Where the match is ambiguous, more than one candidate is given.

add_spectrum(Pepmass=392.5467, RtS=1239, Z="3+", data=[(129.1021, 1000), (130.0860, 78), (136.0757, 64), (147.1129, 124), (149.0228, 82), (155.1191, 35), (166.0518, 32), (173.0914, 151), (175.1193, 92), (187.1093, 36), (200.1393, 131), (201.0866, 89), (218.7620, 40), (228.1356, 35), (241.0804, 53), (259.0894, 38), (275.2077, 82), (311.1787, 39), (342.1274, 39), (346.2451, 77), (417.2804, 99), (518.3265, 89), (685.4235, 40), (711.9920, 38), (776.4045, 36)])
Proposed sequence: AKAEEETAAKK, very high
Mods: none
Elemental formula: C49H86N14O19
Bond coverage: 6 of 10
Observed mass: 1174.618 Da
Residues whose order the peaks leave open: A1-K2, A3-E6
Peak labels: {"129.1021": "y1-H2O+", "200.1393": "b2+", "147.1129": "y1+", "417.2804": "y4+", "518.3265": "y5+", "275.2077": "y2+", "130.0860": "y1-NH3+", "346.2451": "y3+"}

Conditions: Recorded for this sample: material: conidial surface peptides (trypsin shaving); medium: potato dextrose agar. Proteins were cut into peptides with trypsin. The instrument was Q Exactive HF.